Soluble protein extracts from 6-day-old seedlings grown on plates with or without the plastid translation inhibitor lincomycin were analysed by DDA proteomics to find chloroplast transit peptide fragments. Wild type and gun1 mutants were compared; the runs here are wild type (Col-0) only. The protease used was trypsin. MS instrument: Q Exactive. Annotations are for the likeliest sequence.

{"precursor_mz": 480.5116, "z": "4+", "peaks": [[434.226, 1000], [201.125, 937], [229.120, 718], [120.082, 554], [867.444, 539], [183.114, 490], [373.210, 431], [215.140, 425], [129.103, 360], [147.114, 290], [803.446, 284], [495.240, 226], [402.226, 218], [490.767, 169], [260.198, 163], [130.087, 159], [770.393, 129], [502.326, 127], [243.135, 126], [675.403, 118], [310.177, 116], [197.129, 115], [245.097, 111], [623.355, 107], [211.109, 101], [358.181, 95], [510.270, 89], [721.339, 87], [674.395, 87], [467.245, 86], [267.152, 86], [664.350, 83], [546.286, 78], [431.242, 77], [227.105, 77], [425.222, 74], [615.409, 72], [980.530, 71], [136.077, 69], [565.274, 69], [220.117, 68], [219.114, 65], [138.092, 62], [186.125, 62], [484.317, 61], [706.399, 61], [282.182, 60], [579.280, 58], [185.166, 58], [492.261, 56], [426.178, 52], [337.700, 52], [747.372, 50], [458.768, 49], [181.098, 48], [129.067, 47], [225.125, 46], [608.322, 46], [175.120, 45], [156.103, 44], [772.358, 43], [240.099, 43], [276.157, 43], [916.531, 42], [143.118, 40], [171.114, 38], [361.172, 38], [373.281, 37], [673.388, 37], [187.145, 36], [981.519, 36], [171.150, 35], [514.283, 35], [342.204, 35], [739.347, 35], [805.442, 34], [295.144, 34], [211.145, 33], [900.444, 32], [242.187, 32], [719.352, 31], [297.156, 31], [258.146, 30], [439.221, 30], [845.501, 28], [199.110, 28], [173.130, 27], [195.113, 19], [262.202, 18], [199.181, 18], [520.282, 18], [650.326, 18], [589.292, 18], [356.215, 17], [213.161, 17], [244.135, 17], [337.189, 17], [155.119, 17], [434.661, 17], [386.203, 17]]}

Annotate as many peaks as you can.
147.11 -> y1 +K, 260.20 -> y2 +L, 373.28 -> y3 +I, 187.15 -> y3^2, 502.33 -> y4 +E, 615.41 -> y5 +I, 867.44 -> y14^2, 186.13 -> b2 +GK, 772.36 -> b7, 900.44 -> b8 +K, 579.28 -> b10^2 +QE, 129.10 -> y1-H2O, 130.09 -> y1-NH3, 242.19 -> y2-H2O, 484.32 -> y4-H2O, 297.16 -> b3-H2O, 425.22 -> b4-H2O, 386.20 -> internal KEQ, 120.08 -> Imm-F

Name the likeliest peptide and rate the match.
GKEQEEAKQEFIEILK (99%)